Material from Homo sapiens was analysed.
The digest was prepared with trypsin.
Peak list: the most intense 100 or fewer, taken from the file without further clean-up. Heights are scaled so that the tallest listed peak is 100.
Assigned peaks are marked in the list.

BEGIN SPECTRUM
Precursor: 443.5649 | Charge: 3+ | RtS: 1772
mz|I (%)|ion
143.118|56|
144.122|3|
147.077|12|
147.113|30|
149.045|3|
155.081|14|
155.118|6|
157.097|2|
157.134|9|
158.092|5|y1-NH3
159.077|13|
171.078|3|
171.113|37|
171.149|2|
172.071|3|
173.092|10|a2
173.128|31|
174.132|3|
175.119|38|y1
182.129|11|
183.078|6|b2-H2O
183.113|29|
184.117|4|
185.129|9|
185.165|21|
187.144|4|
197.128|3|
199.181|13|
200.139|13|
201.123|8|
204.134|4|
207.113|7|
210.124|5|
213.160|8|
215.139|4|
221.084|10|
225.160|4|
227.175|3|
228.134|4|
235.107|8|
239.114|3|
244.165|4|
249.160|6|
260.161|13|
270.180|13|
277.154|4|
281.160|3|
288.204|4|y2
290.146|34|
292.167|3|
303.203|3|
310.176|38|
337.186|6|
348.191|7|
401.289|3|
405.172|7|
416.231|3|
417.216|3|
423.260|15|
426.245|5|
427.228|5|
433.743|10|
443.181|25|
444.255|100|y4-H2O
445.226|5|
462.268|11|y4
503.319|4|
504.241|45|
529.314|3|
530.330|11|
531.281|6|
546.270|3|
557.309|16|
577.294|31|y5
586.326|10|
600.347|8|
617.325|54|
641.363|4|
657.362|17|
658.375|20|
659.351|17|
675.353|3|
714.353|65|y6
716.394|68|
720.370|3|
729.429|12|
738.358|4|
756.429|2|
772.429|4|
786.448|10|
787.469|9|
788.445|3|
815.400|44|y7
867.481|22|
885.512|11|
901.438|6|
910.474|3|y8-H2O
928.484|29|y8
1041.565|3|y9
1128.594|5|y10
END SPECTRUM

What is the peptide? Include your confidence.
EASILTHDSSIR
Probability: 99%

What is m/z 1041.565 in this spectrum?
Ion: y9. m/z: 1041.565. Corresponds to the last 9 residues (ILTHDSSIR), charge 1+.

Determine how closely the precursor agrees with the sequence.
By calculation the m/z is 443.5650, which means an error of -0.2 ppm.

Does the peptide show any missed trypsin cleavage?
None were missed.